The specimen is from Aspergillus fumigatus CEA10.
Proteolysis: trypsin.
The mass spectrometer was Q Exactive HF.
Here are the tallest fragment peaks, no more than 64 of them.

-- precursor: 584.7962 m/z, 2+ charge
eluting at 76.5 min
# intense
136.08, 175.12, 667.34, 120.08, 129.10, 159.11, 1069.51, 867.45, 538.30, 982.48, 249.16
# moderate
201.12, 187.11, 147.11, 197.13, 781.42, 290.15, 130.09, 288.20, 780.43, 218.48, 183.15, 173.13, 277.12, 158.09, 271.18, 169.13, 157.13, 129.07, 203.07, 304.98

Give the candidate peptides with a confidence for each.
VSDSIESYIR
Confidence: almost certain, 99%

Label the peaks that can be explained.
136.08 [immonium Y]; 158.09 [y_1-NH3]; 159.11 [a_2]; 173.13 [SI-CO internal]; 175.12 [y_1]; 187.11 [b_2]; 201.12 [SI internal]; 271.18 [y_2-NH3]; 288.20 [y_2]; 538.30 [y_4]; 667.34 [y_5]; 780.43 [y_6]; 867.45 [y_7]; 982.48 [y_8]; 1069.51 [y_9]

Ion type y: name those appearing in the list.
y1, y2, y4, y5, y6, y7, y8 and y9.

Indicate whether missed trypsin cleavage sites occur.
It has none.

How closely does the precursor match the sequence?
We calculate m/z 584.7959, so the error is +0.6 ppm.